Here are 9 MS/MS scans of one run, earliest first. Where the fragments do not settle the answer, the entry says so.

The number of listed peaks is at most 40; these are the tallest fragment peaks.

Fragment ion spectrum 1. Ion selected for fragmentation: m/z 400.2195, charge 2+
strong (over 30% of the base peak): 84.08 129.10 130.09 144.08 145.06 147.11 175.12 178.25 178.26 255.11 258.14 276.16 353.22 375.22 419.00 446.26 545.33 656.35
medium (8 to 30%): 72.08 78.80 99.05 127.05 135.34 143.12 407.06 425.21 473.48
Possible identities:
1. GS[Dehydrated]QVAVEK (high)
Monoisotopic mass: 798.4236 Da; Intensity explained: 67%; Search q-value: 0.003
Peaks accounted for:
m/z 72.08: imm V
m/z 84.08: imm K-NH3
m/z 99.05: a2
m/z 127.05: b2
m/z 129.10: y1-H2O
m/z 130.09: y1-NH3
m/z 147.11: y1
m/z 255.11: b3
m/z 258.14: y2-H2O
m/z 276.16: y2
m/z 375.22: y3
m/z 425.21: b5
m/z 446.26: y4
m/z 545.33: y5
m/z 656.35: y6-NH3

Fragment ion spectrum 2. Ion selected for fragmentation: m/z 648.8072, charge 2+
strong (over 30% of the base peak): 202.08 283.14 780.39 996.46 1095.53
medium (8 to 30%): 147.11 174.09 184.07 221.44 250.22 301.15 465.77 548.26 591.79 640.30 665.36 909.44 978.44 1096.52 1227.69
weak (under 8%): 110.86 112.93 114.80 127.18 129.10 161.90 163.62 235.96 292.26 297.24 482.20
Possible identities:
1. NSVSEN[Deamidated]NFKEK (high)
Monoisotopic mass: 1295.5994 Da; Intensity explained: 79%; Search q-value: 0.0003
Peaks accounted for:
m/z 129.10: y1-H2O
m/z 147.11: y1
m/z 174.09: a2
m/z 184.07: b2-H2O
m/z 202.08: b2
m/z 283.14: b3-H2O
m/z 301.15: b3
m/z 548.26: y9^2
m/z 591.79: y10^2
m/z 640.30: p-NH3^2
m/z 665.36: y5
m/z 780.39: y6
m/z 909.44: y7
m/z 978.44: y8-H2O
m/z 996.46: y8
m/z 1095.53: y9

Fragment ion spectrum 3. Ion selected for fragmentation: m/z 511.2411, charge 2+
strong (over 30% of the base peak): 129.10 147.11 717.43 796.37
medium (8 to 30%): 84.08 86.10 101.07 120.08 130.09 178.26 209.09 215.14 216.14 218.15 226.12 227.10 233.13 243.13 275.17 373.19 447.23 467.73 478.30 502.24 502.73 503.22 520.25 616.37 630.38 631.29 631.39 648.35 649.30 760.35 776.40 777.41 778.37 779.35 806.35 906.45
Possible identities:
1. D[Dehydrated]KFENMGAK (high)
Monoisotopic mass: 1020.4699 Da; Intensity explained: 54%; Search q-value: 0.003
Peaks accounted for:
m/z 84.08: imm K-NH3
m/z 120.08: imm F
m/z 129.10: y1-H2O
m/z 130.09: y1-NH3
m/z 147.11: y1
m/z 209.09: b2-NH3
m/z 218.15: y2
m/z 226.12: b2
m/z 275.17: y3
m/z 373.19: b3
m/z 502.73: p-NH3^2
m/z 503.22: y5-NH3
m/z 520.25: y5
m/z 631.29: y6-H2O
m/z 649.30: y6
m/z 796.37: y7
m/z 906.45: y8-H2O

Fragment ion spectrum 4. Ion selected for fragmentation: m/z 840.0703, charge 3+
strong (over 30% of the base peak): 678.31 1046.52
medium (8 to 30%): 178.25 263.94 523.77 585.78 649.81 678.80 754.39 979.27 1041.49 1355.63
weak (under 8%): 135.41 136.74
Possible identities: no peptide assigned

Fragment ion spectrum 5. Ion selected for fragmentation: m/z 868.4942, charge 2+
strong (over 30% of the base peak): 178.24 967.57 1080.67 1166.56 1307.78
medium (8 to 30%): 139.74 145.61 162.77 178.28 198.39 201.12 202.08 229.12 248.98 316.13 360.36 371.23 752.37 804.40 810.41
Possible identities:
1. NSNLGGIIPTVNGKPVR (high)
Monoisotopic mass: 1734.9741 Da; Intensity explained: 46%; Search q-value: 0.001
Peaks accounted for:
m/z 201.12: TV internal
m/z 202.08: b2
m/z 316.13: b3
m/z 371.23: y3
m/z 967.57: y9
m/z 1080.67: y10
m/z 1307.78: y13

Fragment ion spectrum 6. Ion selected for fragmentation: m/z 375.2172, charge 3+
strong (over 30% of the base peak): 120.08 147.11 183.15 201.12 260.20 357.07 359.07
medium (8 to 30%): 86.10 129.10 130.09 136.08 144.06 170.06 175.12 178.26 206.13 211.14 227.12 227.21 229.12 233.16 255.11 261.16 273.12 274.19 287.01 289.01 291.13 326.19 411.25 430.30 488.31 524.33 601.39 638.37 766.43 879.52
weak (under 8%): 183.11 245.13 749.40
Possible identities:
1. FPLQNIHVR (very high)
Monoisotopic mass: 1122.6298 Da; Intensity explained: 38%; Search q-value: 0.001
Peaks accounted for:
m/z 86.10: imm L/I
m/z 120.08: imm F
m/z 175.12: y1
m/z 206.13: y3^2
m/z 227.12: b2-H2O
m/z 245.13: b2
m/z 274.19: y2
m/z 326.19: y8^3
m/z 411.25: y3
m/z 524.33: y4
m/z 638.37: y5
m/z 749.40: y6-NH3
m/z 766.43: y6
m/z 879.52: y7

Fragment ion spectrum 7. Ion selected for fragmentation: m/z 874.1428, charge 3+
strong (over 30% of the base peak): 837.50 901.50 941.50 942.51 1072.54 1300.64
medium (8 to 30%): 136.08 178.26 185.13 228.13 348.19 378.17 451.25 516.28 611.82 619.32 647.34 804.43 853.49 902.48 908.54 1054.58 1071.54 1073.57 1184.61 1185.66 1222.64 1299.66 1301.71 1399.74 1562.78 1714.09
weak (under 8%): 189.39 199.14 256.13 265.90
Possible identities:
1. INPDDRIDILGLAELAPGKPVTM[Oxidation]R (low)
Peaks accounted for:
m/z 228.13: b2
m/z 451.25: y8^2
m/z 611.82: b11^2
m/z 619.32: y5
m/z 804.43: y7
m/z 901.50: y8
m/z 1222.64: b11

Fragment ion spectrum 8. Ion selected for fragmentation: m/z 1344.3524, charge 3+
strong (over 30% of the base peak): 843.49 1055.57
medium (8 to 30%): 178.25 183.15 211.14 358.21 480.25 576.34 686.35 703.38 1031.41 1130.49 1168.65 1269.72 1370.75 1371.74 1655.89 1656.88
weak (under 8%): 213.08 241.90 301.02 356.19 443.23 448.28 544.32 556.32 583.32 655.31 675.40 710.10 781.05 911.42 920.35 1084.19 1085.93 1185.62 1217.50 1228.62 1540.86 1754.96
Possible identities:
1. IFSAANVPIEWESC[+71.0371]DVSPIFVN[+0.9840]GLTTIPDPAVQSITK (high)
Peaks accounted for:
m/z 183.15: PI-CO internal
m/z 211.14: PI internal
m/z 356.19: AANV internal
m/z 358.21: PIF internal
m/z 448.28: y4
m/z 480.25: PDPAV internal
m/z 576.34: y5
m/z 655.31: PIEWE internal
m/z 675.40: y6
m/z 686.35: b7-NH3
m/z 703.38: b7
m/z 843.49: y8
m/z 1055.57: y10
m/z 1168.65: y11
m/z 1228.62: b11
m/z 1269.72: y12
m/z 1370.75: y13
m/z 1540.86: y15
m/z 1655.89: y16
m/z 1656.88: y16 13C
m/z 1754.96: y17

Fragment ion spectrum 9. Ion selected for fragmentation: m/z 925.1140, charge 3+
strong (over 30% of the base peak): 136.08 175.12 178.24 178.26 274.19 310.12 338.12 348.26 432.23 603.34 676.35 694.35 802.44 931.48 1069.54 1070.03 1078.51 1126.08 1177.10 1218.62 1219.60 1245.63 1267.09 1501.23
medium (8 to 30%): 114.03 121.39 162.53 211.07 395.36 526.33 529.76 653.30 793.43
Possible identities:
1. YC[Propionamide]GQLQMIQEQISNLEAQITDVR and a sodium ion in place of a proton (+21.982 Da), position not fixed by the fragments (low)
Peaks accounted for:
m/z 136.08: imm Y
m/z 175.12: y1
m/z 274.19: y2
m/z 310.12: a2
m/z 338.12: b2
m/z 603.34: y5
m/z 802.44: y7
m/z 931.48: y8
m/z 1069.54: y18^2
m/z 1126.08: y19^2
m/z 1218.62: y21^2
m/z 1245.63: y11

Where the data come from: Sample details: organism: Saccharomyces cerevisiae. Protease used: trypsin. For these spectra the fragmentation method was HCD.